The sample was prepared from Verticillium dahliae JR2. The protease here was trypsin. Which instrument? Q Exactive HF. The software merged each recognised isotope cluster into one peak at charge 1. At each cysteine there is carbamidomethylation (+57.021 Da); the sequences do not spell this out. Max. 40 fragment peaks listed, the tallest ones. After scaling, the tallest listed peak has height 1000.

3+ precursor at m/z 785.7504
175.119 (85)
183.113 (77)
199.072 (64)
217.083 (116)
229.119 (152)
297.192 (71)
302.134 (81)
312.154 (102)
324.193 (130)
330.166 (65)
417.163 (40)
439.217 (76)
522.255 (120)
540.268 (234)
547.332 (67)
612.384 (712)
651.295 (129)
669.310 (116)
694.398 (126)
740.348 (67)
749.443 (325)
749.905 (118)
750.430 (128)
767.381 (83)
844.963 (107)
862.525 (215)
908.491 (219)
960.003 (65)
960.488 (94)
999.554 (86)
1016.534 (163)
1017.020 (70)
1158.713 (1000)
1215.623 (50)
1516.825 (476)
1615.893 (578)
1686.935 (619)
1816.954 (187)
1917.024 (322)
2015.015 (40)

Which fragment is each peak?
y1 +R = 175.119; y5 = 612.384; y6 +H = 749.443; y7 +L = 862.525; y10 +PAK = 1158.713; y12(2+) +ND = 694.398; y13 +E = 1516.825; y14 +V = 1615.893; y15 +A = 1686.935; y16(2+) +E = 908.491; y17 +T = 1917.024; y18(2+) +D = 1016.534; b3 +(pyro)-QVL = 324.193; b4 +D = 439.217; b5 +T = 540.268; b6 +E = 669.310; b7 +A = 740.348; y13-H2O(2+) = 749.905; y18-NH3 = 2015.015; b5-H2O = 522.255; b6-H2O = 651.295; a2 = 183.113; internal DT-H2O = 199.072; internal DT = 217.083; internal LD = 229.119; internal PAK = 297.192; internal TEA = 302.134; internal LDT-H2O = 312.154; internal LDT = 330.166; internal DTEA = 417.163; internal PAKLH = 547.332

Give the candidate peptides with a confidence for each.
(pyro)-QVLDTEAVENDPAKLHPVLQR
Reliability: 0.99
Not ruled out: none

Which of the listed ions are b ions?
b3, b4, b5, b6 and b7.

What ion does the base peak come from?
You are looking at y10 at m/z 1158.713, which corresponds to the last 10 residues (PAKLHPVLQR), charge 1+.

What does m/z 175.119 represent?
m/z 175.119: y1, the last residue (R), charge 1+.

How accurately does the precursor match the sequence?
The deviation from the calculated m/z of 785.7483 is +2.7 ppm.